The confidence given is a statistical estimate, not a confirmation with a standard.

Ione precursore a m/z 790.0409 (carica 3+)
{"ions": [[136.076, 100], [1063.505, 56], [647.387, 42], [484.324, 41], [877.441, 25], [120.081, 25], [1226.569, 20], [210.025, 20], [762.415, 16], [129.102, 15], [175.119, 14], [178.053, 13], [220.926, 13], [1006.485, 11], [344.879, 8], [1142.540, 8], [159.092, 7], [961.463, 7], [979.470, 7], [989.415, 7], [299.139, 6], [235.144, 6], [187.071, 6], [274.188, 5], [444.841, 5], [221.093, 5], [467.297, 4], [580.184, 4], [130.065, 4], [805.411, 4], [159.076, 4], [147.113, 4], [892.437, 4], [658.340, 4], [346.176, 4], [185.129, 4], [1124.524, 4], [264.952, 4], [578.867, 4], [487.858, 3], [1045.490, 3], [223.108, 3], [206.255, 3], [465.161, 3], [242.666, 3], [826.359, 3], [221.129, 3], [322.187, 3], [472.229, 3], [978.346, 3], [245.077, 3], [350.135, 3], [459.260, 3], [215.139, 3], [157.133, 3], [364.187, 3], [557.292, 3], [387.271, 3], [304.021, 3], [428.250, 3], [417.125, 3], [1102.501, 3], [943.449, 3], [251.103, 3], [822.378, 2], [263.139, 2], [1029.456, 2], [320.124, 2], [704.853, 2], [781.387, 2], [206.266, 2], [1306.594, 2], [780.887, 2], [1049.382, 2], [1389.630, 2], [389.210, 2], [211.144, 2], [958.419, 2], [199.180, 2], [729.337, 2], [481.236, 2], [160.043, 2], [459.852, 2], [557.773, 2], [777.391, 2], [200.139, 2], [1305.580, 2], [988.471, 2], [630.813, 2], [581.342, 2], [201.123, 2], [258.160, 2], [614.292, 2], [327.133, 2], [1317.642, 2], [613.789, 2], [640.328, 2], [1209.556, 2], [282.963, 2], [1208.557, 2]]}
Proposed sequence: IAKDETFSSYYGEDDYPIVR
Est. probability: 0.99
Modifications: none
Molecular formula: C107H154N24O37
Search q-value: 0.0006
Protein: Zona pellucida sperm-binding protein 1 (ZP1, P60852)
Residues: 411-430
Protein's organism: Homo sapiens
Labelled peaks: 120.081 -> F immonium, 136.076 -> Y immonium, 157.133 -> a2, 159.076 -> internal-GE-CO, 175.119 -> y1, 185.129 -> b2, 187.071 -> internal-GE, 200.139 -> internal-AK, 211.144 -> internal-PI, 221.093 -> internal-YG, 223.108 -> internal-SY-CO, 242.666 -> y4++, 245.077 -> internal-DE, 251.103 -> internal-SY, 274.188 -> y2, 299.139 -> internal-YY-CO, 327.133 -> internal-YY, 350.135 -> internal-YGE, 387.271 -> y3, 417.125 -> internal-GEDD, 428.250 -> b4, 465.161 -> internal-YGED, 467.297 -> y4-NH3, 481.236 -> b9-H2O++, 484.324 -> y4, 557.292 -> b5, 613.789 -> y10++, 614.292 -> y10++ 13C, 640.328 -> b6-H2O, 647.387 -> y5, 658.340 -> b6, 762.415 -> y6, 805.411 -> b7, 877.441 -> y7, 892.437 -> b8, 961.463 -> b9-H2O, 979.470 -> b9, 988.471 -> y8-H2O, 1006.485 -> y8, 1045.490 -> y9-H2O, 1063.505 -> y9, 1124.524 -> b10-H2O, 1142.540 -> b10, 1208.557 -> y10-H2O, 1209.556 -> y10-H2O 13C, 1226.569 -> y10, 1389.630 -> y11

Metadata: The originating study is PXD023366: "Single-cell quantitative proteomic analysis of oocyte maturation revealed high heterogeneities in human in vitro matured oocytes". Origin (species): Homo sapiens. Sample details: material: oocyte (single cell); time: germinal vesicle stage; treatment: none (immature). Proteins were digested with trypsin. Fragment spectra were generated by HCD and measured on Q Exactive HF.